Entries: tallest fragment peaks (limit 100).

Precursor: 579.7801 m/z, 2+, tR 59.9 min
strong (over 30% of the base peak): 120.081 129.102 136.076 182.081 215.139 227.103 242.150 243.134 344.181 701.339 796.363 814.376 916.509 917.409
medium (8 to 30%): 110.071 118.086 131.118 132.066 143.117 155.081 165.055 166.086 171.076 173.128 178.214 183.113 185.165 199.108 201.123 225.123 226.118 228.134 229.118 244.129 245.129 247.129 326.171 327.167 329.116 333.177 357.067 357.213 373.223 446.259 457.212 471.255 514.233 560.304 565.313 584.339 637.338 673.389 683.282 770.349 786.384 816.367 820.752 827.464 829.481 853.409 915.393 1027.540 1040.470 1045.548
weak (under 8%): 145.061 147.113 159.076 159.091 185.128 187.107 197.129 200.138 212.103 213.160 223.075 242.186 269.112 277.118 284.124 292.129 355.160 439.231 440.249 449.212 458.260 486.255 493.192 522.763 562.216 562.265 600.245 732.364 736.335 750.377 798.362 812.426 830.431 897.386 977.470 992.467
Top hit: IQTDPFKM[Oxidation]Y 0.99
Modified residues: oxidation on M8 | Monoisotopic mass: 1157.5427 Da | Matched intensity: 24% | Cleavages seen: 6 of 8 | Protein: Microtubule-associated protein 4 (MAP4, P27816) | Organism: Homo sapiens | Precursor neutral mass: 1157.546 Da | Order taken from the database: I1-Q2, P5-F6
What each peak is: [(120.08, "immonium F"), (136.08, "immonium Y"), (182.08, "y1"), (225.12, "b2-NH3"), (242.15, "b2"), (326.17, "b3-NH3"), (329.12, "y2"), (373.22, "int PFK"), (457.21, "y3"), (514.23, "y8-H2O^2+"), (637.34, "y5-CH4SO"), (701.34, "y5"), (798.36, "y6-H2O"), (812.43, "b7-H2O"), (816.37, "y6"), (830.43, "b7"), (853.41, "y7-CH4SO"), (917.41, "y7"), (977.47, "b8")]

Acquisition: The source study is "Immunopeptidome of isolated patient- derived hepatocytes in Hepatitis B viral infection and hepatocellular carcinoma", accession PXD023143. Species: Homo sapiens. Take into account that no protease digestion was applied to these peptides. MS/MS on Orbitrap Fusion Lumos, fragmentation by HCD.